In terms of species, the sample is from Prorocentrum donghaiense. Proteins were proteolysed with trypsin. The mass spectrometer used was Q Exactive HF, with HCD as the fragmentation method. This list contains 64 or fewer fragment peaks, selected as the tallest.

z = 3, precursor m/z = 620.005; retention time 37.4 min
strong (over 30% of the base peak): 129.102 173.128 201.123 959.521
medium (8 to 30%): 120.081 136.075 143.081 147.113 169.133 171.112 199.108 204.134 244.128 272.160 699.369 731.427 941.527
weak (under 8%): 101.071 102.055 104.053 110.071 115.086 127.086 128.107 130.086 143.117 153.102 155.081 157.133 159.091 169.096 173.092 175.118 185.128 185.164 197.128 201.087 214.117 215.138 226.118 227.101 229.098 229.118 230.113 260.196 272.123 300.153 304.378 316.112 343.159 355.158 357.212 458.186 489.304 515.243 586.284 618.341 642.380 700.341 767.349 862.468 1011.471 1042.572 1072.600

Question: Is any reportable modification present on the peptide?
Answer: No, none to report.

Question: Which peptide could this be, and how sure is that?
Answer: SIAAAEDKIPMLETQLK
Probability: 99%

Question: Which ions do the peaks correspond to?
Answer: imm. Q 101.07, imm. E 102.06, imm. M 104.05, internal AA-CO 115.09, y1-H2O 129.10, y1-NH3 130.09, internal AA 143.08, y1 147.11, internal IA-CO 157.13, internal AE-CO 173.09, a2 173.13, internal IA 185.13, internal AE 201.09, b2 201.12, internal AAA 214.12, internal PM 229.10, internal TQ 230.11, internal DK 244.13, y2 260.20, internal AAE 272.12, b3 272.16, internal AED 316.11, internal AAAE 343.16, y6-H2O(2+) 357.21, y4 489.30, y5 618.34, y6 731.43, y7 862.47, y8 959.52, y9 1072.60